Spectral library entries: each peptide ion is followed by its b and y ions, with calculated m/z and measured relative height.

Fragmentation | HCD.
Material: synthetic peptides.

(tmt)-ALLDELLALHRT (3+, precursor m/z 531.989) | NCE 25
207.116 4 y3++
263.658 9 y4++
276.167 10 y2
299.177 22 y5++
355.719 33 y6++
412.261 13 y7++
413.226 47 y3
414.291 5 b2
476.782 9 y8++
526.310 95 y4
527.375 7 b3
534.296 1 y9++
597.347 100 y5
642.402 23 b4
659.900 6 b10++
710.431 45 y6
771.445 81 b5
823.515 5 y7
884.529 70 b6
997.613 7 b7
1068.650 6 b8
1181.734 2 b9

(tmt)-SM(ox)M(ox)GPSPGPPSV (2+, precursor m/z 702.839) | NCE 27
302.171 5 y3
399.224 67 y4
456.245 5 y5
464.238 2 b2
553.298 91 y6
611.273 3 b3
640.330 1 y7
668.294 5 b4
737.383 2 y8
794.404 1 y9
852.379 100 b6
949.432 1 b7
1006.453 38 b8

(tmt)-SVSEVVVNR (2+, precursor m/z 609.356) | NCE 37
175.119 46 y1
317.202 22 b1
388.230 5 y3
416.271 14 b2
487.299 7 y4
503.303 10 b3
586.367 25 y5
632.345 82 b4
715.410 6 y6
731.414 100 b5
802.442 30 y7
830.482 69 b6
901.510 19 y8
929.551 18 b7
1043.593 18 b8

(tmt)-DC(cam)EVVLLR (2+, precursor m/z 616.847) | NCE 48
175.119 57 y1
288.203 6 y2
345.197 25 b1
401.287 4 y3
500.355 3 y4
505.228 31 b2
599.424 4 y5
634.270 100 b3
728.466 1 y6
733.339 35 b4
832.407 7 b5
888.497 5 y7

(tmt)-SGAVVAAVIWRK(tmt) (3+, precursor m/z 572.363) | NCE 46
317.202 15 b1
374.224 14 b2
376.276 92 y1
416.274 4 y4++
445.261 64 b3
532.377 3 y2
536.845 2 y7++
544.329 100 b4
586.379 3 y8++
635.914 2 y9++
643.398 64 b5
714.435 55 b6
718.456 5 y3
785.472 42 b7
831.540 5 y4
884.540 13 b8
930.609 4 y5
997.624 2 b9
1001.646 5 y6
1072.683 11 y7

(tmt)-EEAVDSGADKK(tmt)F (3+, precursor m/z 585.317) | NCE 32
166.086 7 y1
326.223 17 y3++
359.213 7 b1
383.737 11 y4++
419.255 12 y5++
447.766 14 y6++
488.255 15 b2
491.282 66 y7++
523.344 72 y2
559.292 57 b3
651.439 28 y3
658.361 35 b4
766.466 33 y4
773.388 100 b5
837.503 10 y5
860.420 16 b6
894.525 13 y6
917.441 34 b7
981.557 16 y7
988.478 23 b8
1096.584 13 y8
1103.505 35 b9

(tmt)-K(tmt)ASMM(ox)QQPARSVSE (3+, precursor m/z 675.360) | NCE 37
148.060 16 y1
235.092 31 y2
294.218 9 b1++
329.736 14 b2++
373.196 6 y7++
373.252 43 b3++
438.772 41 b4++
512.290 16 b5++
576.320 27 b6++
577.294 7 y5
587.428 7 b1
640.349 36 b7++
658.465 4 b2
724.394 3 b9++
745.384 100 y7
802.444 3 b10++
873.442 16 y8
876.538 7 b4
895.495 5 b12++
1001.501 12 y9

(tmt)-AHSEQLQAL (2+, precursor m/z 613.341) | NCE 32
132.102 6 y1
203.139 4 y2
301.207 2 b1
327.674 7 b4++
331.198 3 y3
391.703 100 b5++
438.266 8 b2
448.245 36 b6++
512.275 31 b7++
525.298 5 b3
547.793 10 b8++
654.341 12 b4
782.399 13 b5
895.484 10 b6
1023.542 2 b7

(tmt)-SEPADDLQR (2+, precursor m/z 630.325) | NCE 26
175.119 24 y1
303.178 3 y2
317.202 8 b1
416.262 91 y3
446.245 48 b2
531.289 71 y4
614.335 5 b4
729.362 70 b5
814.405 43 y7
844.389 100 b6
943.448 7 y8
957.473 15 b7
1085.531 18 b8

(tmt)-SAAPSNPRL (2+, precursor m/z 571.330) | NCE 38
317.202 36 b1
385.256 28 y3
388.239 39 b2
459.276 100 b3
505.783 42 b8++
556.329 8 b4
643.361 33 b5
683.383 33 y6
754.421 19 y7
757.404 81 b6
825.458 19 y8

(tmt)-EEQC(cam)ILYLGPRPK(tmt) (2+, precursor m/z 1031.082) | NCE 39
359.213 81 b1
376.276 23 y1
473.328 100 y2
488.255 72 b2
586.871 5 y8++
616.314 46 b3
726.482 21 y4
776.345 76 b4
783.504 43 y5
787.458 5 y11++
794.921 11 b11++
843.448 4 b12++
889.429 48 b5
896.588 25 y6
1002.513 40 b6
1059.651 24 y7
1165.576 18 b7
1172.735 19 y8
1278.660 9 b8
1285.819 11 y9
1445.850 7 y10